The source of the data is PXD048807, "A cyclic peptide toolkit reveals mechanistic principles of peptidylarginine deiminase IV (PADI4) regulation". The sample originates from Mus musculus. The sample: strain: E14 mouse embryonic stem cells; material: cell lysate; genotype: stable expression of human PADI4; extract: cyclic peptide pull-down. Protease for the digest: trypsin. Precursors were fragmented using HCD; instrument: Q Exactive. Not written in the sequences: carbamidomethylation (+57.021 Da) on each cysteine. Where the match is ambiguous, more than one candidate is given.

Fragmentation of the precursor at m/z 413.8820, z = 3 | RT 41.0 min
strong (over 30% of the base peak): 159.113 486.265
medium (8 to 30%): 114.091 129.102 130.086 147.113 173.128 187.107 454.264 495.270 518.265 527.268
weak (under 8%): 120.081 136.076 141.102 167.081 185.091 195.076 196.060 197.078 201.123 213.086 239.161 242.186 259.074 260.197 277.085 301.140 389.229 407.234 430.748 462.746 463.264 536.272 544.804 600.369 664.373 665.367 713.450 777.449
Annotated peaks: y1 = 147.113 | y2 = 260.197 | y3 = 407.234 | y4 = 536.272 | y5 = 664.373 | y6 = 777.449 | y6++ = 389.229 | y7++ = 462.746 | y8++ = 527.268 | b2 = 187.107 | y1-H2O = 129.102 | y1-NH3 = 130.086 | y2-H2O = 242.186 | y4-H2O = 518.265 | y5-CH4SO = 600.369 | y6-CH4SO = 713.450 | y7-CH4SO++ = 430.748 | y8-CH4SO++ = 495.270 | a2 = 159.113 | int(EM[Oxidation]-H2O) = 259.074 | int(EM[Oxidation]) = 277.085
Potential peptides:
#1 SVEM[Oxidation]LKEM[Oxidation]IK	99%
PTMs: oxidation on M4 and oxidation on M8
Elemental formula: C52H94N12O18S2
Precursor mass error: -0.7 ppm
Intensity explained: 68%
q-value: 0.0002
Protein match: Pyruvate kinase PKM (Pkm, P52480)
Observed mass: 1238.624 Da
Stretches of unproven order: S1-V2